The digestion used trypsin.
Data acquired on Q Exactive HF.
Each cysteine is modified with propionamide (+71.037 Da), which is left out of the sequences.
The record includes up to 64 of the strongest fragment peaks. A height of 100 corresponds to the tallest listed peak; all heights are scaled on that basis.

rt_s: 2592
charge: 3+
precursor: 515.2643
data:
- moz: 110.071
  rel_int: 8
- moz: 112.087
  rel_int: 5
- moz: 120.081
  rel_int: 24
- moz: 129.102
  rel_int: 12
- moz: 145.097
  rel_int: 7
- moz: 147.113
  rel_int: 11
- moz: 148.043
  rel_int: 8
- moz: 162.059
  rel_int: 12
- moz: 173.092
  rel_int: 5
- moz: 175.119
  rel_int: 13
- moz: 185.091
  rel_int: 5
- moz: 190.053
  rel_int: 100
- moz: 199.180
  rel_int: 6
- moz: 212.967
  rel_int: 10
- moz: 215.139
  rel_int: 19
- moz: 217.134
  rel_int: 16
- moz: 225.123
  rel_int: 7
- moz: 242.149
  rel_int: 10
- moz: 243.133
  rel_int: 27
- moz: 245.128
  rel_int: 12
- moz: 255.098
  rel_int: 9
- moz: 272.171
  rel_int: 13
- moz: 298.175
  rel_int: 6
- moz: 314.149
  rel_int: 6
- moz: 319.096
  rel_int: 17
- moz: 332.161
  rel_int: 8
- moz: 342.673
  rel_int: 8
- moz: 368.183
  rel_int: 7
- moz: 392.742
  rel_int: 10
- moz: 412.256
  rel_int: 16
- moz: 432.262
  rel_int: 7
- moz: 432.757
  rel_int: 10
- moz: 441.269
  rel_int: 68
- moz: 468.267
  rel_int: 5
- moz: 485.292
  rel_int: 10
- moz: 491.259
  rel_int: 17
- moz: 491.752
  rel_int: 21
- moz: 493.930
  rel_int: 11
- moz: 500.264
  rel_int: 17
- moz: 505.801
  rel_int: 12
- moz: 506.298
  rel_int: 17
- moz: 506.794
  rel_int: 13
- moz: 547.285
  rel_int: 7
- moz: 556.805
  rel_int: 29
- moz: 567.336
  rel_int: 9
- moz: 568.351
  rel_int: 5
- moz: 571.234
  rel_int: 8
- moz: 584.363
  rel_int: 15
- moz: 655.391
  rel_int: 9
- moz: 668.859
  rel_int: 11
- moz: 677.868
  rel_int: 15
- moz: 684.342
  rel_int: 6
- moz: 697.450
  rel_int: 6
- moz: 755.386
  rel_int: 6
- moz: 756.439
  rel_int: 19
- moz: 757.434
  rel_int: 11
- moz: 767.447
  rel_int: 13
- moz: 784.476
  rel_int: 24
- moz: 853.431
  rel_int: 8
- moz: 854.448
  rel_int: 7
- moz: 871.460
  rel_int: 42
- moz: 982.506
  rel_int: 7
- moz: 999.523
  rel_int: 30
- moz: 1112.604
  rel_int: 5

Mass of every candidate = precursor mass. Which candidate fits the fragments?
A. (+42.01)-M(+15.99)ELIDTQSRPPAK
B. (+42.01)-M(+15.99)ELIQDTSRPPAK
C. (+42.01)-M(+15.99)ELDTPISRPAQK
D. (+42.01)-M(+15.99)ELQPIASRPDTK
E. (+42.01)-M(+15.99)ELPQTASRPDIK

(B)
b and y ions matched: 11 for A, 13 for B, 6 for C, 6 for D and 6 for E.

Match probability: 0.99
Peak labels:
imm(R-NH3)	112.087
y1-H2O	129.102
y1	147.113
a1	162.059
b1	190.053
int EL-CO	215.139
int EL-H2O	225.123
int IQ	242.149
int EL	243.133
b2-CH4SO	255.098
y3-NH3	298.175
b2	319.096
b3-CH4SO	368.183
y4	412.256
y9-H2O(2+)	491.259
y9-NH3(2+)	491.752
precursor-CH4SO(3+)	493.930
y9(2+)	500.264
y10(2+)	556.805
y5	568.351
y6	655.391
y12-H2O(2+)	668.859
y12(2+)	677.868
y7	756.439
y8	871.460
y9	999.523
y10	1112.604